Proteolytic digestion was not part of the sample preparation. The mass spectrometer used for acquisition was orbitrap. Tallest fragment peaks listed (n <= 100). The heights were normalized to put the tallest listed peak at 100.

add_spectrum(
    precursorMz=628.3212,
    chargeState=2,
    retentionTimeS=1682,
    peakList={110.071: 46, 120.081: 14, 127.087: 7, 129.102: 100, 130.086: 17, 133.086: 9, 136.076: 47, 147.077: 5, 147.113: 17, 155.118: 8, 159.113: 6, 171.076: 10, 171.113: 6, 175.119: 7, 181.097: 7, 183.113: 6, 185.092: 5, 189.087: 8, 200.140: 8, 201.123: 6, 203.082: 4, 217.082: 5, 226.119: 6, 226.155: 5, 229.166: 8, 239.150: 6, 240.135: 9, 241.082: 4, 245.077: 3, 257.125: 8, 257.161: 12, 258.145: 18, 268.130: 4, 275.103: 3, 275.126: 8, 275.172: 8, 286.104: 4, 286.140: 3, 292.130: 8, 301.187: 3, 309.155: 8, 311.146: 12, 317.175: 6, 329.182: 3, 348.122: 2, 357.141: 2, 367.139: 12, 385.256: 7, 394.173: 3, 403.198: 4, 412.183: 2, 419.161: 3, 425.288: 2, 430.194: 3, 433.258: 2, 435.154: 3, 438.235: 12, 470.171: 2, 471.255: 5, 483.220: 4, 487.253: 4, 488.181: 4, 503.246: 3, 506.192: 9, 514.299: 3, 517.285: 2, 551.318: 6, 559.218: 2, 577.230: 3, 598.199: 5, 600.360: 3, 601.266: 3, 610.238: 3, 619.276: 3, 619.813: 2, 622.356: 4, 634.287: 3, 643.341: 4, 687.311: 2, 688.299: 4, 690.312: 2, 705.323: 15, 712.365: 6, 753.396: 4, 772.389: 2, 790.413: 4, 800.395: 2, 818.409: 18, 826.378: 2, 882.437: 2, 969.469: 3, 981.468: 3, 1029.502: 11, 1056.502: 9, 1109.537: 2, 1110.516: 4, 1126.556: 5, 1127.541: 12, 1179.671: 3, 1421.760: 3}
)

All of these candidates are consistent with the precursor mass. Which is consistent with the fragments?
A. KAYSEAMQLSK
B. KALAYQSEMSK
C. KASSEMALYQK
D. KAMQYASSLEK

The answer is C, KASSEMALYQK. Matching b and y ions: 5 for A, 5 for B, 17 for C and 5 for D.

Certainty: very strong, 99%
Labelled peaks: 129.102 (y1-H2O), 136.076 (imm Y), 818.409 (b8), 258.145 (y2-NH3), 130.086 (y1-NH3), 147.113 (y1), 705.323 (b7), 438.235 (y3), 1127.541 (y10), 257.161 (y2-H2O), 1056.502 (y9), 200.140 (b2), 275.172 (y2), 551.318 (y4), 183.113 (b2-NH3), 753.396 (y6), 622.356 (y5), 688.299 (b7-NH3), 790.413 (a8), 1110.516 (y10-NH3), 969.469 (y8), 634.287 (b6), 981.468 (b9), 503.246 (b5), 435.154 (internal SSEM), 419.161 (internal SEMA), 687.311 (b7-H2O), 882.437 (y7), 800.395 (b8-H2O), 348.122 (internal SEM), 619.813 (precursor-NH3²⁺), 1109.537 (b10)